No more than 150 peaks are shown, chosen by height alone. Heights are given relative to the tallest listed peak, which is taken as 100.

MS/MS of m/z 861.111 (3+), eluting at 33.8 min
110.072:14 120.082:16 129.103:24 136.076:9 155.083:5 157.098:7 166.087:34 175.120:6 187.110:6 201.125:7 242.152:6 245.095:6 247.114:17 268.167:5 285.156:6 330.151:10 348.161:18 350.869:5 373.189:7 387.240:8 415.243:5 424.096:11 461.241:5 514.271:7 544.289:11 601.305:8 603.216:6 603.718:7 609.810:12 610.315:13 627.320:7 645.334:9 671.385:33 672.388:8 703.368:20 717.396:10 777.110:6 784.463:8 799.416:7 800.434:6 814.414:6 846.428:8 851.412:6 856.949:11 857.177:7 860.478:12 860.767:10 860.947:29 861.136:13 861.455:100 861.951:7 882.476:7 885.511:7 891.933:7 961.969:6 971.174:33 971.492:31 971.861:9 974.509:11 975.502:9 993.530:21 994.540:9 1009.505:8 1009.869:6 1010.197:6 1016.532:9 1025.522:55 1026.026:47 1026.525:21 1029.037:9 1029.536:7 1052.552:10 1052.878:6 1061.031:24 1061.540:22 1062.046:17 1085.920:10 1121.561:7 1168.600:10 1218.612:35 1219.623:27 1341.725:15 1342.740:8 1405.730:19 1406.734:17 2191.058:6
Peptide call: VM[Oxidation]TIAPGLFETPM[Oxidation]FETLPEAARK, probability 90%
Mods: oxidation on M2 and oxidation on M13 | Calculated mass: 2580.2968 Da | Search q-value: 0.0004 | Protein: 3-hydroxyacyl-CoA dehydrogenase type-2 (DEACI_1945, A0A8S0WY48) | Residues: 186-208 | Order taken from the database: V1-M2, P6-L8, F9-T11, P12-E15, P18-K23
Explained peaks: y6 = 671.385; y7 +L = 784.463; y8 +T = 885.511; y12 = 1405.730; y12²⁺ = 703.368; y15²⁺ +FET = 891.933; y18²⁺ +PGL = 1025.522; y19²⁺ +A = 1061.031; b2 +VM[Oxidation] = 247.114; b3 +T = 348.161; b4 +I = 461.241; y1-H2O = 129.103; y12-CH4SO = 1341.725; y18-H2O²⁺ = 1016.532; y19-CH4SO²⁺ = 1029.037; b3-H2O = 330.151; b5-H2O = 514.271; int PGL = 268.167; immonium F = 120.082; y6 isotope = 672.388; y18²⁺ isotope = 1026.026; y18²⁺ 2nd isotope = 1026.525; y19-CH4SO²⁺ isotope = 1029.536; y19²⁺ isotope = 1061.540; y19²⁺ 2nd isotope = 1062.046; y12-CH4SO isotope = 1342.740; y12 isotope = 1406.734

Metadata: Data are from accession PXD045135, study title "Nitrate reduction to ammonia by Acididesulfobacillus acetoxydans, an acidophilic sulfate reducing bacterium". Organism(s): Acididesulfobacillus acetoxydans. Sample conditions: strain: DSM 29876; material: cells; medium: anoxic basal medium with glycerol and yeast extract; time: mid-exponential phase; treatment: sulfate as electron acceptor (20 mM sulfate). The peptides come from proteins digested with trypsin. The mass spectrometer used was Orbitrap Exploris 480, with HCD as the fragmentation method.